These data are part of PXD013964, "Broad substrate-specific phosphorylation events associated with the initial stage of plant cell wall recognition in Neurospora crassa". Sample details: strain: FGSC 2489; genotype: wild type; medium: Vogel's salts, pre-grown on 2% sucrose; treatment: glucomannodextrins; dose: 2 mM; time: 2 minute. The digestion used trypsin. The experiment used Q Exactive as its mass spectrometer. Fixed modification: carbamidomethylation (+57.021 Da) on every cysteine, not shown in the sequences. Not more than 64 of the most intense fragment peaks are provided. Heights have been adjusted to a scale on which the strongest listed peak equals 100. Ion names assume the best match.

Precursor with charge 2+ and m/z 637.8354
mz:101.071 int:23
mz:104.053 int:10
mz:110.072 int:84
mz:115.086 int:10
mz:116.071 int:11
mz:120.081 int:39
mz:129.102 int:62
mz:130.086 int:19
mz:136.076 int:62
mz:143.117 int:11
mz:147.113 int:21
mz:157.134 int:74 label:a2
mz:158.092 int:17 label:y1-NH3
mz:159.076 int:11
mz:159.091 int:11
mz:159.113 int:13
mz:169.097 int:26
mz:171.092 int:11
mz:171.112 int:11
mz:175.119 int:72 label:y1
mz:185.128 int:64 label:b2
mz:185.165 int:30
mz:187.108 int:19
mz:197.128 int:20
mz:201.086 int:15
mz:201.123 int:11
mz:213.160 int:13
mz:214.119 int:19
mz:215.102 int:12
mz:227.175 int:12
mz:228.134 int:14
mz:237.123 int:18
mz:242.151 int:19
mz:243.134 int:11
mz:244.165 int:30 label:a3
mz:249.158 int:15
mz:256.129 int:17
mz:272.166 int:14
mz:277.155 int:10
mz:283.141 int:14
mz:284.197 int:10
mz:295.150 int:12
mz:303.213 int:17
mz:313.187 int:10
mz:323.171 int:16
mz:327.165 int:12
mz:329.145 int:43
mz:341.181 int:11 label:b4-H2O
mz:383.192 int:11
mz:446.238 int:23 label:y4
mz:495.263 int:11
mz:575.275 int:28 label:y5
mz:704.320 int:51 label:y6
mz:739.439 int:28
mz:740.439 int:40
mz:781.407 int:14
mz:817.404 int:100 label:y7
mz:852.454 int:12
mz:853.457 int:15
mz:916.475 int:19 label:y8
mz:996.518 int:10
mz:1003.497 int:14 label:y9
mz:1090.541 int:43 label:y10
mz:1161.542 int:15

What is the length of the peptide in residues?
Residues: 12.

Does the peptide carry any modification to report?
None to report.

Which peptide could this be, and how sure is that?
LASSVIEEAAER - high, 99%

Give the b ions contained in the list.
b2.

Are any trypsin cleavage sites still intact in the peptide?
No, none.

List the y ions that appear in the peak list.
y1, y4, y5, y6, y7, y8, y9 and y10.